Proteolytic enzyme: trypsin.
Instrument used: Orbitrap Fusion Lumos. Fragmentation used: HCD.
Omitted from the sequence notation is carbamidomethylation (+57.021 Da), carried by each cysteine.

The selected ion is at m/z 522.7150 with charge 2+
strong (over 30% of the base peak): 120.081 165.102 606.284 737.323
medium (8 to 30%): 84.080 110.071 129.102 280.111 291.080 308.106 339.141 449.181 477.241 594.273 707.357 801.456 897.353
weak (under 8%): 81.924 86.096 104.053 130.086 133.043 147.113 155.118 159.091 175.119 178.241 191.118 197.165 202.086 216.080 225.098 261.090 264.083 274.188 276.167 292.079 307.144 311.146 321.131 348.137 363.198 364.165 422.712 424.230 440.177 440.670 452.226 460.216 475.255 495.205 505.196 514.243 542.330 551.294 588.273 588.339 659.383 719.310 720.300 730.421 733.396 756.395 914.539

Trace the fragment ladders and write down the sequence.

The precursor ion (m/z 522.7150, charge 2+) has a neutral mass of 1043.415 Da.

Series: y; read from: C-terminus; start: water plus a proton (19.018):
y1 175.119: +156.101 = R
y2 276.167: +101.048 = T
y3 363.198: +87.031 = S
y4 477.241: +114.043 = N
y5 606.284: +129.043 = E
y6 737.323: +131.039 = M
y7 897.353: +160.030 = C(+57.02)
Step from the last y ion to MH+: 147.07 = F

Record: peptide FCMENSTR, matched; mass 1043.416 Da, calculated.

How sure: 99%
Assigned peaks:
- 737.323: y6
- 120.081: imm F
- 606.284: y5
- 897.353: y7
- 308.106: b2
- 477.241: y4
- 280.111: a2
- 449.181: y7^2+
- 175.119: y1
- 133.043: imm C(cam)
- 104.053: imm M
- 363.198: y3
- 264.083: int CM-CO
- 720.300: y6-NH3
- 440.177: y7-H2O^2+
- 588.273: y5-H2O
- 276.167: y2
- 292.079: int CM
- 440.670: y7-NH3^2+
- 460.216: y4-NH3
- 719.310: y6-H2O
- 261.090: int ME